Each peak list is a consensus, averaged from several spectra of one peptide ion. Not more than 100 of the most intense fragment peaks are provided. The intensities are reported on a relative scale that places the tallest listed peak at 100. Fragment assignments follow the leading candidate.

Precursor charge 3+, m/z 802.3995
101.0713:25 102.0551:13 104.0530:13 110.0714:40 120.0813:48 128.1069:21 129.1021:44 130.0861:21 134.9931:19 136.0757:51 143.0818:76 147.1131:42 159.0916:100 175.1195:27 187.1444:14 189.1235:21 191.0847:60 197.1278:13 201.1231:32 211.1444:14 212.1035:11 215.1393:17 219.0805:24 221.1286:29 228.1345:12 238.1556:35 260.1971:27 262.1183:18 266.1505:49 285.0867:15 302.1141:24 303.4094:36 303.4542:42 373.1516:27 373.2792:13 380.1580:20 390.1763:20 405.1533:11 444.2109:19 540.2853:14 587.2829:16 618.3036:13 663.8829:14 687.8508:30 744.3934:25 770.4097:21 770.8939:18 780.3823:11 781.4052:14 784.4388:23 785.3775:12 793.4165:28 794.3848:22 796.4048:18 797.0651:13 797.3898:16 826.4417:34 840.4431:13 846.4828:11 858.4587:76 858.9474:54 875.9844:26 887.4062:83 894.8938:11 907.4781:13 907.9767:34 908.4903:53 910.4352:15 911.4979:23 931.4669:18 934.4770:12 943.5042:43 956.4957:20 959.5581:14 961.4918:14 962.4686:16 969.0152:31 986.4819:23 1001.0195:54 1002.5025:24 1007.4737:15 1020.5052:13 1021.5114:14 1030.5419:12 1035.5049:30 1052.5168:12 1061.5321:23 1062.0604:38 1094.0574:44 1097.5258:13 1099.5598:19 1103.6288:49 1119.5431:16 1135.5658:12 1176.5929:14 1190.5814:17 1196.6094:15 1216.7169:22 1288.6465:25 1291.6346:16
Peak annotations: 147.11 y1 +K | 260.20 y2 +I | 373.28 y3 +L | 187.14 y3++ | 687.85 y12++ | 744.39 y13++ +I | 858.46 y15++ +LD | 907.98 y16++ +V | 943.50 y17++ +A | 1001.02 y18++ +D | 1094.06 y19++ +W | 219.08 b2 +SM | 405.15 b3 +W | 129.10 y1-H2O | 130.09 y1-NH3 | 826.44 y15-CH4SO++ | 875.98 y16-CH4SO++ | 911.50 y17-CH4SO++ | 934.48 y17-H2O++ | 969.02 y18-CH4SO++ | 1062.06 y19-CH4SO++ | 785.38 b7-H2O | 191.08 a2 | 796.40 precursor-H2O+++ | 373.15 internal WDA | 101.07 imm. Q | 102.06 imm. E | 104.05 imm. M | 159.09 imm. W | 858.95 y15++ M+1 | 908.49 y16++ M+1
Rank 1: SMWDAVLDIGRPDTAQEM[Oxidation]LIK (prob. 99%)
Calculated monoisotopic mass: 2404.1767 Da
Share of listed intensity explained: 40%
Order not shown by the fragments: S1-M2, L7-D8, G10-M18

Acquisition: The sample was obtained from Escherichia coli. Ions fragmented via HCD.